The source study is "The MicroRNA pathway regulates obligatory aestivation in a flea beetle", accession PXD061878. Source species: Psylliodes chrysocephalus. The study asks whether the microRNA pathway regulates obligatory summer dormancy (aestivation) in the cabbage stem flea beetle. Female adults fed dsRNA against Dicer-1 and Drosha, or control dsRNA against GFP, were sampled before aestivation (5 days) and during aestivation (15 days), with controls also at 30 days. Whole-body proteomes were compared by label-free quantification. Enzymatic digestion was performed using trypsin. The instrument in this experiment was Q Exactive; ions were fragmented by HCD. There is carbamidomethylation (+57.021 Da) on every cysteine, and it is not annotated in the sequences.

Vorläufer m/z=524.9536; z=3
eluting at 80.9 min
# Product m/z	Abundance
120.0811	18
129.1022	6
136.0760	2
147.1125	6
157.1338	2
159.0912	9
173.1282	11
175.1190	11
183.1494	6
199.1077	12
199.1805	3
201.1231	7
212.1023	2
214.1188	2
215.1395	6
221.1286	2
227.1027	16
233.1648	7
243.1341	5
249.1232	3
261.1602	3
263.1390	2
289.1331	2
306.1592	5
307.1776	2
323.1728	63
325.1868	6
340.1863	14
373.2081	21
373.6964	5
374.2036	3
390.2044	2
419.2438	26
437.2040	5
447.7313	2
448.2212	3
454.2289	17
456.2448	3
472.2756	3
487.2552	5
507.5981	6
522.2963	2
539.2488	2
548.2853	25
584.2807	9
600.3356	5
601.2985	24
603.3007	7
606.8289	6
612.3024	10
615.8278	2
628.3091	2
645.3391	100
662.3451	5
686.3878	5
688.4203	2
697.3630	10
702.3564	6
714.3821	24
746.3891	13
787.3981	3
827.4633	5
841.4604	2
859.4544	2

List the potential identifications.
NPLEFLLTPEIMR (confidence 0.99)

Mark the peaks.
immonium F	120.0811
y1	175.1190
int. TP	199.1077
b2	212.1023
int. LT	215.1395
int. PE	227.1027
int. FL-CO	233.1648
int. LE	243.1341
int. FL	261.1602
y2-NH3	289.1331
y2	306.1592
b3-H2O	307.1776
y5^2	323.1728
b3	325.1868
int. PLE	340.1863
y6^2	373.6964
int. LEF	390.2044
y3	419.2438
b4-NH3	437.2040
b4	454.2289
int. PLEF	487.2552
y4	548.2853
int. PLEFL	600.3356
b5	601.2985
y10-H2O^2	615.8278
y5-NH3	628.3091
y5	645.3391
a6	686.3878
b6	714.3821
y6	746.3891
b7	827.4633
y7-H2O	841.4604

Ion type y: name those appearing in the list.
y1, y2, y3, y4, y5 and y6.

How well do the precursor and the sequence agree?
From the calculated m/z, 524.9533, an error of +0.5 ppm follows.